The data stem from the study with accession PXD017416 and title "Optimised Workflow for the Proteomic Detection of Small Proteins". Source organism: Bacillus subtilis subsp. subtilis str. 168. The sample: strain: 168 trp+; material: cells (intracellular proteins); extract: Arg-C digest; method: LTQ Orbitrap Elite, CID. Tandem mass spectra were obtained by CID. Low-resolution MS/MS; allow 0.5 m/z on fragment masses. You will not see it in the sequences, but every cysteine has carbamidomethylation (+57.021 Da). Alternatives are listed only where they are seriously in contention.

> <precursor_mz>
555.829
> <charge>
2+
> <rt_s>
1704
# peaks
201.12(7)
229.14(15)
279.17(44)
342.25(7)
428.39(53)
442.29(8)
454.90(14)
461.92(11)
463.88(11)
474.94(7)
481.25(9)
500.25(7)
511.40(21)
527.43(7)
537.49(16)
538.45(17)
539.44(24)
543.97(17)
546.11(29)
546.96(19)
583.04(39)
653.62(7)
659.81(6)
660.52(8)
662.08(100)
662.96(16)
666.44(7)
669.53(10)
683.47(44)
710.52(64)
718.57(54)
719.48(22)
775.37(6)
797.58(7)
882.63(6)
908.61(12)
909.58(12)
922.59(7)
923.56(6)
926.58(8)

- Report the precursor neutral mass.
  Subtract 1.00728 from the m/z and multiply the result by 2: 1109.643 Da.

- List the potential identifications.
  LAEQIQPKLA (firm)

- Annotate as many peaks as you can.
  428.39 is y_4; 279.17 is y_5²⁺; 683.47 is b_6; 539.44 is y_5-NH3; 511.40 is b_9²⁺; 538.45 is b_5-NH3 or y_5-H2O; 454.90 is b_8²⁺ or y_8-H2O²⁺; 908.61 is b_8; 463.88 is y_8²⁺; 669.53 is y_6; 442.29 is b_4; 926.58 is y_8; 797.58 is y_7; 666.44 is b_6-NH3; 527.43 is a_5

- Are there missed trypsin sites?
  1, located after K8.

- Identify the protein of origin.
  N-acetylmuramoyl-L-alanine amidase LytC (lytC, Q02114), residues 423 to 432.

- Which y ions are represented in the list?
  y4, y5, y6, y7 and y8.

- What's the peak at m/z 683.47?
  The signal at m/z 683.47 corresponds to b_6, namely the first 6 residues (LAEQIQ), charge 1+.